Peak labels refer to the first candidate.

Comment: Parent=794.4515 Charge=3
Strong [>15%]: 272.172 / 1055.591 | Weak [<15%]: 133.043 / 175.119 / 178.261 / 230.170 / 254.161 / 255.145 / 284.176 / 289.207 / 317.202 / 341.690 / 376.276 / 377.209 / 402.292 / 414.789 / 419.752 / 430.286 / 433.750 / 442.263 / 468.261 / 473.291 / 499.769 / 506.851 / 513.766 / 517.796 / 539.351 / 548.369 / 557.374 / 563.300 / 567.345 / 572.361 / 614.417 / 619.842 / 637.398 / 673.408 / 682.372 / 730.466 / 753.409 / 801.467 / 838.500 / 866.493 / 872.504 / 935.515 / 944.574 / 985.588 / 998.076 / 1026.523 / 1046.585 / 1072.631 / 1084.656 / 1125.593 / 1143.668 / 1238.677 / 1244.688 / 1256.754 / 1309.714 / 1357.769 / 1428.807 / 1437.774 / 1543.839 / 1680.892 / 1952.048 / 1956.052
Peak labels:
* 175.119 = y1 +R
* 272.172 = y2 +P
* 944.574 = y6
* 1072.631 = y7 +Q
* 1143.668 = y8 +A
* 1256.754 = y9 +L
* 1952.048 = y15
* 317.202 = b1 +(+229.16)-S
* 430.286 = b2 +L
* 567.345 = b3 +H
* 284.176 = b3^2
* 682.372 = b4 +D
* 341.690 = b4^2
* 753.409 = b5 +A
* 377.209 = b5^2
* 866.493 = b6 +L
* 433.750 = b6^2
* 1026.523 = b7 +C(+57.02)
* 513.766 = b7^2
* 1125.593 = b8 +V
* 563.300 = b8^2
* 1238.677 = b9 +L
* 619.842 = b9^2
* 1309.714 = b10 +A
* 1437.774 = b11 +Q
* 998.076 = b14^2 +TVK(+229.16)
* 1055.591 = b15^2 +D
* 254.161 = y2-18
* 255.145 = y2-17
* 1046.585 = b15-18^2
* 289.207 = a1
* 402.292 = a2
* 539.351 = a3
* 838.500 = a6
* 473.291 = int(K(+229.16)D)
* 572.361 = int(VK(+229.16)D)
* 673.408 = int(TVK(+229.16)D)
* 133.043 = C(cam) immonium
* 230.170 = intact tag
Plausible peptides:
  (+229.16)-SLHDALC(+57.02)VLAQTVK(+229.16)DPR - firm
Modifications: a TMT 6/10/11-plex tag on the N-terminus, carbamidomethylation on C7 and a TMT 6/10/11-plex tag on K14; Formula: C98[13C]8H179N27[15N]2O30S; Calculated mass: 2380.3302 Da; Residues whose order the peaks leave open: T12-K14

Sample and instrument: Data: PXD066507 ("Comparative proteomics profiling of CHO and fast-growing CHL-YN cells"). Sampled organism(s): Cricetulus griseus. Experimental condition: tmt channels: CHO-K1-IgG cells, CHL-YN-IgG cells, lung tissue (triplicates); fraction: 23. Cleaved with trypsin. Acquisition details: instrument Orbitrap Fusion Lumos, fragmentation HCD.